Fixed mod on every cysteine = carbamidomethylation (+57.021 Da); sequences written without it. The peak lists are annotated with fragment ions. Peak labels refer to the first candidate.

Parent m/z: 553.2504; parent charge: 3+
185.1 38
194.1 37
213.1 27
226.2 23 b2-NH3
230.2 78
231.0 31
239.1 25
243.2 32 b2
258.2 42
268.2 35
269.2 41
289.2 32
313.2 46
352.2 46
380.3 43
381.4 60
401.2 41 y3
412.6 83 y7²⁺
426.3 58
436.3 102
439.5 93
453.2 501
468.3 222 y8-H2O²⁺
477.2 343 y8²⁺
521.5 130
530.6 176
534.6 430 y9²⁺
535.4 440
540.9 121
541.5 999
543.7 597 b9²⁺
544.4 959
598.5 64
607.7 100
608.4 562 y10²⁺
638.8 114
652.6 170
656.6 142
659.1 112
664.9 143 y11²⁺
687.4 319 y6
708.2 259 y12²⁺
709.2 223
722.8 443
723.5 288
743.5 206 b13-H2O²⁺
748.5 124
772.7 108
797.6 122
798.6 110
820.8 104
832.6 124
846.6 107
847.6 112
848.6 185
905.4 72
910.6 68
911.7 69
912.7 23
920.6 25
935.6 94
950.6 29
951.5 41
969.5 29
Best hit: QNSLFDEHNTAMDK(+8.01) - almost certain
Chemical formula: C62[13C]6H104N18[15N]2O26S
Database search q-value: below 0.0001
Observed mass: 1656.729 Da
Residues the ladder does not order: Q1-N2, T10-A11, M12-K14

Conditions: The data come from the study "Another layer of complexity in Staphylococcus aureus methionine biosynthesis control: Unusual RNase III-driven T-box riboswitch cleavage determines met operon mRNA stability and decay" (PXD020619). Sample organism: Staphylococcus aureus subsp. aureus str. Newman. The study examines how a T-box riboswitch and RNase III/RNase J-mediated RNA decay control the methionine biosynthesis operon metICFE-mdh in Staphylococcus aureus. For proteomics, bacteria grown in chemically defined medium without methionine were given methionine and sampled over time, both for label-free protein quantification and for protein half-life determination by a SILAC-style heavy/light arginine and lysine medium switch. Recorded for this sample: strain: Newman; material: cells; medium: chemically defined medium without methionine; treatment: methionine addition after methionine deprivation; dose: 10 mM methionine. Cleaved with trypsin. Expect fragment mass errors of up to 0.5 m/z.